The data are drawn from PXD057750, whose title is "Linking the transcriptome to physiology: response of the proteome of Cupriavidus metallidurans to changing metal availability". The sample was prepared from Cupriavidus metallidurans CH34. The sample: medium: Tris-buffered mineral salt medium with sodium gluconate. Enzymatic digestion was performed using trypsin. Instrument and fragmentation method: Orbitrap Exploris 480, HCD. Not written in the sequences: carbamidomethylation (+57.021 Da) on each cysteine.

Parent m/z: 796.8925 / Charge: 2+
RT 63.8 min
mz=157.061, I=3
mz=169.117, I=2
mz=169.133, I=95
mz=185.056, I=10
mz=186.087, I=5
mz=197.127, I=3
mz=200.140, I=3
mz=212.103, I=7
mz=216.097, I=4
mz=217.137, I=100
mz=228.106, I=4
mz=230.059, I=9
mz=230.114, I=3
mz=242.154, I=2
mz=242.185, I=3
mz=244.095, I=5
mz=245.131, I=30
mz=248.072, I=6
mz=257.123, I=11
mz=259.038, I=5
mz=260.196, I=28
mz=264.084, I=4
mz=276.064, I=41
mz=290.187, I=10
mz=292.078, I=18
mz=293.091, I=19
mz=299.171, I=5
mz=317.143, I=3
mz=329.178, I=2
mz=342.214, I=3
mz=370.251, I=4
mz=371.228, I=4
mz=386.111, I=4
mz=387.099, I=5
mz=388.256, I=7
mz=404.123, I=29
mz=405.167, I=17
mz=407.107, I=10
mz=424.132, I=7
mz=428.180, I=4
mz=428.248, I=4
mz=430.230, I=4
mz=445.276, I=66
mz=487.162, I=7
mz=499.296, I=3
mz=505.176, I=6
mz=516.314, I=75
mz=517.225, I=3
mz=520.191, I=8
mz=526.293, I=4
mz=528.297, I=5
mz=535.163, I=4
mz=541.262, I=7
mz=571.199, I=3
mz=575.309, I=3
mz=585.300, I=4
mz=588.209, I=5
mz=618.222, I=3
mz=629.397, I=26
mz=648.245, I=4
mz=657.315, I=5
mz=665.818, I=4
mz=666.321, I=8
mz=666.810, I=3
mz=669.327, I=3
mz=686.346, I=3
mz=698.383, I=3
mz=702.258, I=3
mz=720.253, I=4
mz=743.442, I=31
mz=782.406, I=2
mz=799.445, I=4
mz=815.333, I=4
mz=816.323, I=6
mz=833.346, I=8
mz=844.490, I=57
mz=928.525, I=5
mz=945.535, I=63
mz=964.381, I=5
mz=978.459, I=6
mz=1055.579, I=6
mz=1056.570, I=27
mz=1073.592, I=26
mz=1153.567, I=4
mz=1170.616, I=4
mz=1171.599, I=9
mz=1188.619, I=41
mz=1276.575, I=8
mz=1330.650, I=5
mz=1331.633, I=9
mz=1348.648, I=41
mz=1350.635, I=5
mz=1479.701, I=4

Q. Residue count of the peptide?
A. The peptide has 14 residues.

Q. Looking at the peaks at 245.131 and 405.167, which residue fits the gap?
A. Between the peaks lies a gap of 160.036, matching cysteine (C) with carbamidomethylation, for which the residue mass is 160.031.

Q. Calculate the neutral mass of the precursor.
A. That works out to 1591.770 Da: (m/z − 1.00728) × 2.

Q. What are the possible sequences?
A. LMCDQTTNIAGQLK
Conf.: secure
Close rivals: none in contention

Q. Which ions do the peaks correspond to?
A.
186.087 → internal-GQ
212.103 → internal-QT-H2O
216.097 → internal-TN
217.137 → a_2
230.114 → internal-QT
242.185 → y_2-H2O
244.095 → internal-DQ
245.131 → b_2
248.072 → internal-CD-CO
257.123 → internal-AGQ
260.196 → y_2
264.084 → internal-MC-CO
276.064 → internal-CD
292.078 → internal-MC
299.171 → internal-NIA
317.143 → internal-TTN
371.228 → y_3-NH3
388.256 → y_3
404.123 → internal-CDQ
405.167 → b_3
407.107 → internal-MCD
428.248 → y_4-NH3
430.230 → internal-TTNI
445.276 → y_4
516.314 → y_5
520.191 → b_4
528.297 → y_10-H2O^2
535.163 → internal-MCDQ
629.397 → y_6
648.245 → b_5
665.818 → y_12-H2O^2
666.321 → y_12-NH3^2
743.442 → y_7
844.490 → y_8
945.535 → y_9
964.381 → b_8
1055.579 → y_10-H2O
1056.570 → y_10-NH3
1073.592 → y_10
1170.616 → y_11-H2O
1171.599 → y_11-NH3
1188.619 → y_11
1330.650 → y_12-H2O
1331.633 → y_12-NH3
1348.648 → y_12
1479.701 → y_13